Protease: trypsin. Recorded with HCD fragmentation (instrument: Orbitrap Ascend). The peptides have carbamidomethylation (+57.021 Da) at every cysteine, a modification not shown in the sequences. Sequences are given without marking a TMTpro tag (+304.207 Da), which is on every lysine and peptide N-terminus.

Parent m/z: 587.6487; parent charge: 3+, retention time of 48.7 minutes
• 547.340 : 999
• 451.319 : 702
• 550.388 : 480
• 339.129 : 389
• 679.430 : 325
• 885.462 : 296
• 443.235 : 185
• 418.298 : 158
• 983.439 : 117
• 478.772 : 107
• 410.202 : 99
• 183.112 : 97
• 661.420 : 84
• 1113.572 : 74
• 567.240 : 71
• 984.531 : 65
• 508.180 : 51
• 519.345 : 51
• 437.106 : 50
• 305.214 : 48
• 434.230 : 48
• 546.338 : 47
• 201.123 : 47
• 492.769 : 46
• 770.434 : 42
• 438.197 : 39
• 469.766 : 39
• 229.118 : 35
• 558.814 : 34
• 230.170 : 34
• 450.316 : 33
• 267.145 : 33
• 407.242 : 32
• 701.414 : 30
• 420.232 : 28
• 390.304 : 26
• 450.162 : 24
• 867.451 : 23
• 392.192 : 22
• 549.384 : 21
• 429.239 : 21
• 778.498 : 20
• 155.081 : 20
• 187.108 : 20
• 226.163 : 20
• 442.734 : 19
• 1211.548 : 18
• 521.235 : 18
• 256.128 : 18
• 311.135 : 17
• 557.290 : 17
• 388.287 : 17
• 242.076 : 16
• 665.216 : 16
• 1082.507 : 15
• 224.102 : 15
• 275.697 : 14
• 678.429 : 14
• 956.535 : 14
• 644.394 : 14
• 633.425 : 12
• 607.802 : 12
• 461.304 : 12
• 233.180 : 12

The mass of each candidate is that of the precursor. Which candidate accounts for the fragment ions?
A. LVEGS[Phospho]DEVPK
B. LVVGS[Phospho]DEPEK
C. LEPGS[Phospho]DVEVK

Candidate C: LEPGS[Phospho]DVEVK. The counts of b and y ions that match are 3 for A, 3 for B and 14 for C.

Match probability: 0.99
Fragment assignments: [(155.081, "internal PG"), (201.123, "internal VE-CO"), (226.163, "y1 2+"), (229.118, "internal VE"), (275.697, "y2 2+"), (305.214, "cleaved tag"), (390.304, "a1"), (418.298, "b1"), (437.106, "internal PGS[Phospho]D"), (451.319, "y1"), (519.345, "a2"), (547.340, "b2"), (550.388, "y2"), (558.814, "y8-H3PO4 2+"), (607.802, "y8 2+"), (644.394, "b3"), (661.420, "y3-H2O"), (665.216, "internal PGS[Phospho]DVE"), (679.430, "y3"), (701.414, "b4"), (770.434, "b5-H3PO4"), (778.498, "y4"), (885.462, "b6-H3PO4"), (983.439, "b6"), (984.531, "b7-H3PO4"), (1082.507, "b7"), (1113.572, "b8-H3PO4"), (1211.548, "b8")]